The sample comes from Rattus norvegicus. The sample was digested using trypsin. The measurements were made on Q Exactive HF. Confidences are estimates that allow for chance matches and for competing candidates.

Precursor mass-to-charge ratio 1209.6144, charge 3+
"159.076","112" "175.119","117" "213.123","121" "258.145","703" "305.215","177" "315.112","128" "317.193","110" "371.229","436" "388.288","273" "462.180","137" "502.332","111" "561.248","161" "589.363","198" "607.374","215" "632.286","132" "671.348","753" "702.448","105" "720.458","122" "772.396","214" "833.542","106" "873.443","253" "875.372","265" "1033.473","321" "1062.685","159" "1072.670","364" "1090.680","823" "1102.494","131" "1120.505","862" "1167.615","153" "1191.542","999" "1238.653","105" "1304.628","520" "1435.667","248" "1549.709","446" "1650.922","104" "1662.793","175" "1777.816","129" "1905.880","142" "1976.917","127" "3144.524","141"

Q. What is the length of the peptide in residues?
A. 32 residues in total.

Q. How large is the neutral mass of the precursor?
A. 3625.821 Da, found by subtracting 1.00728 from the m/z and multiplying the difference by 3.

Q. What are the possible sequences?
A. SAVLISSK[+304.2071]PGC[+57.0215]FVAGADINMLASC[+57.0215]TTPQEAAR (confidence 99%)

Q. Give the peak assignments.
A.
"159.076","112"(b2) "175.119","117"(y1) "213.123","121"(?) "258.145","703"(b3) "305.215","177"(tag ion) "315.112","128"(internal PGC[+57.0215]) "317.193","110"(y3) "371.229","436"(b4) "388.288","273"(?) "462.180","137"(internal PGC[+57.0215]F) "502.332","111"(?) "561.248","161"(internal PGC[+57.0215]FV) "589.363","198"(internal SSK[+304.2071]-H2O) "607.374","215"(internal SSK[+304.2071]) "632.286","132"(internal PGC[+57.0215]FVA) "671.348","753"(y6) "702.448","105"(?) "720.458","122"(internal ISSK[+304.2071]) "772.396","214"(y7) "833.542","106"(?) "873.443","253"(y8) "875.372","265"(?) "1033.473","321"(y9) "1062.685","159"(a8) "1072.670","364"(b8-H2O) "1090.680","823"(b8) "1102.494","131"(y10-H2O) "1120.505","862"(y10) "1167.615","153"(?) "1191.542","999"(y11) "1238.653","105"(?) "1304.628","520"(y12) "1435.667","248"(y13) "1549.709","446"(y14) "1650.922","104"(b13) "1662.793","175"(y15) "1777.816","129"(y16) "1905.880","142"(y18) "1976.917","127"(y19) "3144.524","141"(?)